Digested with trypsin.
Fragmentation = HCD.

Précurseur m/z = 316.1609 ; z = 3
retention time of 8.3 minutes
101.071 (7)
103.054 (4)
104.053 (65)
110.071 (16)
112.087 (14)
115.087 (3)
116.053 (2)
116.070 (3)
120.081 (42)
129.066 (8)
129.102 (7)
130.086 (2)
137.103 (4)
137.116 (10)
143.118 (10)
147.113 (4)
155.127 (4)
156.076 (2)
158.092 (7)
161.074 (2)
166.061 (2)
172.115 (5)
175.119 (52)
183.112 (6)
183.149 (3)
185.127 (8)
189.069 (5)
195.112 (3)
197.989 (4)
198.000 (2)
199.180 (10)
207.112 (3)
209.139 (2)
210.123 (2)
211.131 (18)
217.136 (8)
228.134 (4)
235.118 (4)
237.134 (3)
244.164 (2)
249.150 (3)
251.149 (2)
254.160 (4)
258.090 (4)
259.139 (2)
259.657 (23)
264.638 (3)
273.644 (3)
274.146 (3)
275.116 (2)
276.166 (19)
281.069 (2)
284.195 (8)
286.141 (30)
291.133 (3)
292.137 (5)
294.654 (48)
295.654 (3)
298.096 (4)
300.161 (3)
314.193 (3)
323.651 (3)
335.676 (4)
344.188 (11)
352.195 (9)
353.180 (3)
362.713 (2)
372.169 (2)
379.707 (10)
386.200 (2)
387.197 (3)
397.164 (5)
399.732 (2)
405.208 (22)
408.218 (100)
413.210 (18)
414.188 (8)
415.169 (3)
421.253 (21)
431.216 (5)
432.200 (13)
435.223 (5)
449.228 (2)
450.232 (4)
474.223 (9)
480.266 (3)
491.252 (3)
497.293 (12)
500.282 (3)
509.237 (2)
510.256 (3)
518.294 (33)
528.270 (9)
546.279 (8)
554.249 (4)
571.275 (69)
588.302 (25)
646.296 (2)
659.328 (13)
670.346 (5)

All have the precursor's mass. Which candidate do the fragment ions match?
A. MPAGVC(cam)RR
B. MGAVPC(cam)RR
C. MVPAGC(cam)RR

Option B. b and y ions matched: 3 for A, 8 for B and 3 for C.

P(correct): 0.99
Assignments:
101.071 int. GA-CO
104.053 immonium M
112.087 immonium R-NH3
129.066 int. GA
158.092 y1-NH3
161.074 a2
175.119 y1
189.069 b2
228.134 int. GAV
258.090 int. PC(cam)
286.141 y4-NH3 2+
294.654 y4 2+
314.193 y2-NH3
335.676 y5-NH3 2+
344.188 y5 2+
379.707 y6 2+
408.218 y7 2+
414.188 int. PC(cam)R
474.223 y3-NH3
491.252 y3
571.275 y4-NH3
588.302 y4
670.346 y5-NH3